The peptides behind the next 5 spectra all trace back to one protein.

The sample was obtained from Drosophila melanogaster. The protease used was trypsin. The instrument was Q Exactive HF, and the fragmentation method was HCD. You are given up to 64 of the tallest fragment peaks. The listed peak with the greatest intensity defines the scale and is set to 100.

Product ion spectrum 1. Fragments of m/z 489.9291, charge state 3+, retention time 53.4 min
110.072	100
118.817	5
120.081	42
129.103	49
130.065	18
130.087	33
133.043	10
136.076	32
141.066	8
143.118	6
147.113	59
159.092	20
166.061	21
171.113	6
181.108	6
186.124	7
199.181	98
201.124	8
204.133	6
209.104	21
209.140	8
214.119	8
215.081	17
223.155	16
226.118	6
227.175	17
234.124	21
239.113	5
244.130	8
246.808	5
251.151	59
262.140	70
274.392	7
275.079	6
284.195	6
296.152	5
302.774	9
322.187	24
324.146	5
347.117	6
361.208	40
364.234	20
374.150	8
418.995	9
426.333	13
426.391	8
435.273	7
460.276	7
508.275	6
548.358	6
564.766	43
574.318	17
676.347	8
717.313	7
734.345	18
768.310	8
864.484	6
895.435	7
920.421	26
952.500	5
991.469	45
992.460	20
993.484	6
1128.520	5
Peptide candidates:
1. LLLHAWC(cam)NVVDK: 99%
Annotated peaks: Imm-H at 110.072, y1-H2O at 129.103, y1-NH3 at 130.087, Imm-C(cam) at 133.043, y1 at 147.113, Imm-W at 159.092, y3++ at 181.108, internal NV-CO at 186.124, a2 at 199.181, internal HA at 209.104, internal NV at 214.119, internal LH-CO at 223.155, b2 at 227.175, y2-H2O at 244.130, internal LH at 251.151, y2 at 262.140, internal C(cam)N at 275.079, internal LHA at 322.187, internal WC(cam) at 347.117, y3 at 361.208, internal LLH at 364.234, internal C(cam)NV at 374.150, internal LLHA at 435.273, y4 at 460.276, b5 at 548.358, y9++ at 564.766, y5 at 574.318, y6-NH3 at 717.313, y6 at 734.345, y7 at 920.421, y8 at 991.469, y9 at 1128.520

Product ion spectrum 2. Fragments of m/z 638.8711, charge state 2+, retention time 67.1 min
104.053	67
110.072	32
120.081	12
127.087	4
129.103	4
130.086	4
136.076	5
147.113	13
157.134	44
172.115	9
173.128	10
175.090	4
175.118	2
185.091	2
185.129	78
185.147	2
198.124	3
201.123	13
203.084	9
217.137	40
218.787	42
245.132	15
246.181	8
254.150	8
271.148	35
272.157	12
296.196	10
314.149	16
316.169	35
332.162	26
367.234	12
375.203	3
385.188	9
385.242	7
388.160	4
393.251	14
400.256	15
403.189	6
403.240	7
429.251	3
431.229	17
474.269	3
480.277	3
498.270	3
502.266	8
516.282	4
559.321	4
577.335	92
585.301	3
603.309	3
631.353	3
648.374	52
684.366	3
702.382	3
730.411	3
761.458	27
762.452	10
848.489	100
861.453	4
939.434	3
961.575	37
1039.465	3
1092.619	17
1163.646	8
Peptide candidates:
1. LAMLSLAPSFVK: 99%
Annotated peaks: Imm-M at 104.053, Imm-F at 120.081, y1-H2O at 129.103, y1-NH3 at 130.086, y1 at 147.113, a2 at 157.134, internal LS-CO at 173.128, internal AM-CO at 175.090, internal PS at 185.091, b2 at 185.129, internal LS at 201.123, internal AM at 203.084, internal ML-CO at 217.137, internal ML at 245.132, y2 at 246.181, b3 at 316.169, internal MLS at 332.162, internal LSLA at 385.242, y3 at 393.251, b4 at 429.251, internal PSFV at 431.229, y4 at 480.277, b5-H2O at 498.270, b5 at 516.282, y5-H2O at 559.321, y5 at 577.335, y6-NH3 at 631.353, y6 at 648.374, y7 at 761.458, y8 at 848.489, y9 at 961.575, y10 at 1092.619, y11 at 1163.646

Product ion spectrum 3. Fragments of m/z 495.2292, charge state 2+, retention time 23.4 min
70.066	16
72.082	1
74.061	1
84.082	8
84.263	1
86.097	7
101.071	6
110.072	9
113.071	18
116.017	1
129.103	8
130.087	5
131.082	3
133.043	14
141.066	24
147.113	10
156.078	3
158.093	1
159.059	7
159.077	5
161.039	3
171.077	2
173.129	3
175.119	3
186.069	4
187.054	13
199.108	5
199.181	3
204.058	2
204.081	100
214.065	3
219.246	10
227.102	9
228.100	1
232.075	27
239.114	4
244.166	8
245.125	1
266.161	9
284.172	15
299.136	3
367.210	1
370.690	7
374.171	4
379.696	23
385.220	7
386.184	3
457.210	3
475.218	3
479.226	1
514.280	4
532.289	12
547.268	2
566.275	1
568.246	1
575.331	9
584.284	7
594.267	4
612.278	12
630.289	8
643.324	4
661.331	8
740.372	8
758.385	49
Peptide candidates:
1. C(cam)APEFTHK: 99%
Annotated peaks: Imm-P at 70.066, Imm-T at 74.061, Imm-K-NH3 at 84.082, Imm-H at 110.072, y1-H2O at 129.103, y1-NH3 at 130.087, a1 at 133.043, y1 at 147.113, internal PE-CO at 199.108, a2 at 204.081, b2-H2O at 214.065, internal PE at 227.102, b2 at 232.075, internal TH at 239.114, y2-H2O at 266.161, y2 at 284.172, y3-H2O at 367.210, y6-H2O++ at 370.690, internal PEF at 374.171, y6++ at 379.696, y3 at 385.220, internal FTH at 386.184, internal PEFT at 475.218, y4-H2O at 514.280, y4 at 532.289, internal PEFTH at 612.278, y5-H2O at 643.324, y5 at 661.331, y6-H2O at 740.372, y6 at 758.385

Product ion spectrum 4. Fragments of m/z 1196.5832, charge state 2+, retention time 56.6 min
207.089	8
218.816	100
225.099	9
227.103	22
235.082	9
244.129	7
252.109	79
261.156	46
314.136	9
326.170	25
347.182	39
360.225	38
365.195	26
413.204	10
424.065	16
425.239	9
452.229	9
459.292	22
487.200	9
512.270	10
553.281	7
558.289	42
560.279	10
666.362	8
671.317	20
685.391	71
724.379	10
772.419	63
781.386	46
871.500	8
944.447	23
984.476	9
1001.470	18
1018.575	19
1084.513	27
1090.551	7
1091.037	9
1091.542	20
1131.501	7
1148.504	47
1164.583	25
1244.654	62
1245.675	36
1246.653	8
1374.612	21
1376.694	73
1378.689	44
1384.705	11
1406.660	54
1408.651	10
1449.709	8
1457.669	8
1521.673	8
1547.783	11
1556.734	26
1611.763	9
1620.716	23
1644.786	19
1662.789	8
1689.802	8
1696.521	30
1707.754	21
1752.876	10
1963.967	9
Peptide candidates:
1. HNLSTLDYGM(ox)PEFVSPEVVNK: 99%
Annotated peaks: internal PE at 227.103, b2-NH3 at 235.082, y2-NH3 at 244.129, b2 at 252.109, y2 at 261.156, internal SPE at 314.136, internal PEV at 326.170, b3-H2O at 347.182, y3 at 360.225, b3 at 365.195, internal VSPE at 413.204, internal PEVV at 425.239, b4 at 452.229, y4 at 459.292, b5 at 553.281, b6 at 666.362, y6 at 685.391, y7 at 772.419, b7 at 781.386, y8 at 871.500, b8 at 944.447, b9 at 1001.470, y9 at 1018.575, b10-CH4SO at 1084.513, b10 at 1148.504, precursor-CH4SO++ at 1164.583, y11 at 1244.654, b12 at 1374.612, y13-CH4SO at 1384.705, b13-CH4SO at 1457.669, b13 at 1521.673, y14-CH4SO at 1547.783, b14-CH4SO at 1556.734, y14 at 1611.763, b14 at 1620.716, b15 at 1707.754, y18-CH4SO at 1963.967

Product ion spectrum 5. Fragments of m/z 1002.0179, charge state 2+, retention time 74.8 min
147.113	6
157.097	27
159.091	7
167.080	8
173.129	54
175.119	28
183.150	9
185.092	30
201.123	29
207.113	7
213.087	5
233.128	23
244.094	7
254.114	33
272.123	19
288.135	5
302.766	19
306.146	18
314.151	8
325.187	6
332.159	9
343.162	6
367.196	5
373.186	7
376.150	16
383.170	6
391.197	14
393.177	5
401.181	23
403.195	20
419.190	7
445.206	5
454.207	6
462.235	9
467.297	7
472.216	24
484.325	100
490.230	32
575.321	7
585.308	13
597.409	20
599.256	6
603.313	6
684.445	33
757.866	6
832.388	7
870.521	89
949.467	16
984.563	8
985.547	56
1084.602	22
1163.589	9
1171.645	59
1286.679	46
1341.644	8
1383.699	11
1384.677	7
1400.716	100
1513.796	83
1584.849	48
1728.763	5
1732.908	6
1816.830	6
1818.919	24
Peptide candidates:
1. SPSFALNDSVDWSLPVIR: 99%
Annotated peaks: a2 at 157.097, Imm-W at 159.091, b2-H2O at 167.080, internal SL-CO at 173.129, y1 at 175.119, b2 at 185.092, internal SL at 201.123, b3-H2O at 254.114, b3 at 272.123, internal SFA-H2O at 288.135, internal SFA at 306.146, internal PSF-H2O at 314.151, internal PSF at 332.159, internal LND at 343.162, a4 at 391.197, b4-H2O at 401.181, internal PSFA at 403.195, b4 at 419.190, a5 at 462.235, y4-NH3 at 467.297, b5-H2O at 472.216, y4 at 484.325, b5 at 490.230, a6 at 575.321, b6-H2O at 585.308, y5 at 597.409, b6 at 603.313, y6 at 684.445, b8 at 832.388, y7 at 870.521, y8 at 985.547, y10 at 1171.645, y11 at 1286.679, y12-NH3 at 1383.699, y12 at 1400.716, y13 at 1513.796, y14 at 1584.849, y16 at 1818.919

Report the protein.
Protein Obscurin (Obsc, A8DYP0).